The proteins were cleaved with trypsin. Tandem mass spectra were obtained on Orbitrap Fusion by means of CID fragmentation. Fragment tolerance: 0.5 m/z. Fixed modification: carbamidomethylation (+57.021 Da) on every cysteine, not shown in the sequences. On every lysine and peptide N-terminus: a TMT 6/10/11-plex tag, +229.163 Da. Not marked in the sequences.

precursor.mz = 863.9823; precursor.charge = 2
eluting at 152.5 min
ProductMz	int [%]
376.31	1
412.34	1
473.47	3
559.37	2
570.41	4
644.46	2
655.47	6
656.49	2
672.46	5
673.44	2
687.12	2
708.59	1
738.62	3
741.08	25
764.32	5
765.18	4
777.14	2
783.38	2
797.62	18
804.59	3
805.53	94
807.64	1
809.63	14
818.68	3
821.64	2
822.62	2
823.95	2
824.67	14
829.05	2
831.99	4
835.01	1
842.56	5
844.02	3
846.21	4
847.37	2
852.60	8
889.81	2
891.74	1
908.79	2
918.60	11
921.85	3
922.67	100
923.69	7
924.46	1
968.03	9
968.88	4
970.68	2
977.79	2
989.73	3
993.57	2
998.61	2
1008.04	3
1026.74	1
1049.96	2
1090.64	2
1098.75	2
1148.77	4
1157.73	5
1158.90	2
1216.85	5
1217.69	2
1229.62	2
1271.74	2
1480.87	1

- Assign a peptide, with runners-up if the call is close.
  ILNPAAIPEGQFID
Conf.: 99%
Lower-ranked matches: none

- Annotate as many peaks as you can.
  y7 805.53; y8 +I 918.60; y9 +A 989.73; y11 +PA 1157.73; b3 +ILN 570.41; b5 +PA 738.62; b6 +A 809.63; b7 +I 922.67; b9 +PE 1148.77; b7 13C 923.69; y11 13C 1158.90

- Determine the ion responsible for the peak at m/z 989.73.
  It is y9 at m/z 989.73: the last 9 residues (AIPEGQFID), charge 1+.